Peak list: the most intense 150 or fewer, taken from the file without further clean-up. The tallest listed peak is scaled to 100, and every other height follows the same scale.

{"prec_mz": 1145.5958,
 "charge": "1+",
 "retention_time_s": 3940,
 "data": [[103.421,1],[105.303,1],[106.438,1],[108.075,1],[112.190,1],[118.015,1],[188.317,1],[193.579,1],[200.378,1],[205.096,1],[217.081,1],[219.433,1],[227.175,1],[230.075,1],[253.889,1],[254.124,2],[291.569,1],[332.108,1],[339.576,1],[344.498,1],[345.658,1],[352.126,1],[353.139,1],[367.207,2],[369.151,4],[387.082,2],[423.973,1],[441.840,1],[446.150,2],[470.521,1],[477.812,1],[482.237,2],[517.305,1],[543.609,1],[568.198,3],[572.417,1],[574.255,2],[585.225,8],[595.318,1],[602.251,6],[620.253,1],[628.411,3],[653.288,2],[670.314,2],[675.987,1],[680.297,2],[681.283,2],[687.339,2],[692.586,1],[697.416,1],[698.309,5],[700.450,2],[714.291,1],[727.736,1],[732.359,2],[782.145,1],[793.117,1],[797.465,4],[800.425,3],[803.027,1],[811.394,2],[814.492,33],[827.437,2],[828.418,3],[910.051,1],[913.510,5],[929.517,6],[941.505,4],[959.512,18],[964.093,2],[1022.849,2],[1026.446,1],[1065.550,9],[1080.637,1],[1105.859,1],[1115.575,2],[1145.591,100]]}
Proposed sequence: SEDNRILLW
Conf.: almost certain, 99%
Not ruled out: none close
PTMs: none
Chemical formula: C51H80N14O16
Calculated mass: 1144.5877 Da
Precursor error: +0.7 ppm
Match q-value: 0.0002
Protein: Methylosome protein WDR77 (WDR77, Q9BQA1)
Protein positions: 187-195
Neutral mass: 1144.589 Da
Interpreted peaks: 1145.59 -> parent, 814.49 -> y6, 585.23 -> b5-NH3, 602.25 -> b5, 929.52 -> y7, 913.51 -> a8, 698.31 -> b6-NH3, 941.51 -> b8, 797.47 -> y6-NH3, 800.43 -> a7, 828.42 -> b7, 446.15 -> b4, 811.39 -> b7-NH3, 574.26 -> a5, 700.45 -> y5, 332.11 -> b3, 217.08 -> b2, 205.10 -> y1, 227.18 -> int IL, 230.08 -> int DN

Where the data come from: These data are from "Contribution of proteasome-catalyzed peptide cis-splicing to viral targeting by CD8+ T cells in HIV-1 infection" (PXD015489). The sample was obtained from Homo sapiens. Sample conditions: strain: C8166; material: T cell line cells; treatment: HIV-1 IIIB infection; extract: HLA class I-bound peptides (W6/32 immunoprecipitation). Peptides analyzed as is, no protease digest. The mass spectrometer was Orbitrap Fusion Lumos.